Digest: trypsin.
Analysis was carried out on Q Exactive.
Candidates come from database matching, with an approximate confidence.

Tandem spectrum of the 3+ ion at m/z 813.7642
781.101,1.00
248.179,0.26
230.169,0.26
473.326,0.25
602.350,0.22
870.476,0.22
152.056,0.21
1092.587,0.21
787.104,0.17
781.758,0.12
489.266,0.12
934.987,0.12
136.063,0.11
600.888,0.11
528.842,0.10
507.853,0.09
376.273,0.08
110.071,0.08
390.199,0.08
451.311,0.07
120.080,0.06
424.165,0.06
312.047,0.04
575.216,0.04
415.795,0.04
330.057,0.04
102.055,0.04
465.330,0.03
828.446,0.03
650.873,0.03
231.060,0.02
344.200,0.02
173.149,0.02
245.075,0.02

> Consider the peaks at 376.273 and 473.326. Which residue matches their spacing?
The gap comes to 97.053. The residue that fits is proline (P), residue mass 97.053.

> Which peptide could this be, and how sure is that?
[+229.1629]-C[+57.0215]VLPEEDS[+79.9663]GELAK[+229.1629]PK[+229.1629] (secure, 99%)

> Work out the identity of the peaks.
imm. E at 102.055 | cleaved tag at 230.169 | int ED at 245.075 | y1+ at 376.273 | b1+ at 390.199 | y3++ at 415.795 | y4++ at 451.311 | y2+ at 473.326 | b2+ at 489.266 | y5++ at 507.853 | y7++ at 600.888 | b3+ at 602.350 | precursor-H3PO4+++ at 781.101 | b5+ at 828.446 | y12-H3PO4++ at 870.476 | b13-H3PO4++ at 934.987

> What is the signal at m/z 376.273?
The ion y1+ gives the peak at m/z 376.273; it corresponds to the last residue (K), charge 1+.

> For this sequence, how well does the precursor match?
m/z calculated: 813.7652. Resulting error: -1.2 ppm.